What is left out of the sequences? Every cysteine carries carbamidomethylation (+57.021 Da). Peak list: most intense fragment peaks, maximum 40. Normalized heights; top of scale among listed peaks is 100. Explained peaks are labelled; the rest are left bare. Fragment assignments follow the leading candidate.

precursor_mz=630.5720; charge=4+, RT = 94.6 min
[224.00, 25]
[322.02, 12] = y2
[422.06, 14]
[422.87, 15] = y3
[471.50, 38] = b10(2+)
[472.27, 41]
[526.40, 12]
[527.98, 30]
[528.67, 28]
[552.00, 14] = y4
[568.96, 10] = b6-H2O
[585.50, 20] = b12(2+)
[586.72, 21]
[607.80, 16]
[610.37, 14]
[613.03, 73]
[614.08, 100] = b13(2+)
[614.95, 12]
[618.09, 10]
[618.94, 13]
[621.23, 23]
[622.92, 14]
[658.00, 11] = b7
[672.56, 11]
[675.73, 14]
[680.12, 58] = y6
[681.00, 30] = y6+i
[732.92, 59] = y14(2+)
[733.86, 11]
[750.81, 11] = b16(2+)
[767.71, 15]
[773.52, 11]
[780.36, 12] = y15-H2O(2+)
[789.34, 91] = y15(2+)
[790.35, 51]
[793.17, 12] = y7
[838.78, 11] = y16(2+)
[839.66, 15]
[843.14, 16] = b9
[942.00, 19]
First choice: AEATDVANAVLDGSDAILLGAETFR
Confidence: 90%
Modified residues: none | Elemental formula: C108H175N29O40 | Monoisotopic mass: 2518.2551 Da | Share of listed intensity explained: 51% | Backbone bonds with an ion: 12 of 24

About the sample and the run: Untargeted LC-MS runs of samples labelled Opuntia (prickly pear cactus), in two groups coded E and EndoR that were acquired on different occasions. Digestion protease: trypsin. The method of fragmentation was CID. Fragment m/z values are accurate only to about 0.5.